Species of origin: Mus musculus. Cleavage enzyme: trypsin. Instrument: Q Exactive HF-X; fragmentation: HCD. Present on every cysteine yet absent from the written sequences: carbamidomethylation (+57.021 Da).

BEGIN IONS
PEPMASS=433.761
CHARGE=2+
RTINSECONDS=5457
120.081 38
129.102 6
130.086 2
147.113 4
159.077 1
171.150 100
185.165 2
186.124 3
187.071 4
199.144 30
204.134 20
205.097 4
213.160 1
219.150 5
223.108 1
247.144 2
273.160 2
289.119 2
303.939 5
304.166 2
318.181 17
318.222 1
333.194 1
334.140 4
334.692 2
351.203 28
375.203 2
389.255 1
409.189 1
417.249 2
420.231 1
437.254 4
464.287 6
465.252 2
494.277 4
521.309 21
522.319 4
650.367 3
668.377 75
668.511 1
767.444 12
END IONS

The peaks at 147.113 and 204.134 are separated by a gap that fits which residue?
The interval measures 57.021 and matches glycine (G), residue mass 57.021.

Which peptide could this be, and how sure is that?
1. VVFGLFGK: secure, 99%

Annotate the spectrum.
[(120.081, "imm(F)"), (129.102, "y1-H2O+"), (130.086, "y1-NH3+"), (147.113, "y1+"), (171.150, "a2+"), (186.124, "y2-H2O+"), (199.144, "b2+"), (204.134, "y2+"), (205.097, "FG internal"), (219.150, "VF-CO internal"), (247.144, "VF internal"), (304.166, "VFG internal"), (318.181, "FGL internal"), (318.222, "a3+"), (333.194, "y3-H2O+"), (334.692, "y6++"), (351.203, "y3+"), (375.203, "GLFG internal"), (417.249, "VFGL internal"), (464.287, "y4+"), (465.252, "FGLF internal"), (521.309, "y5+"), (668.377, "y6+"), (767.444, "y7+")]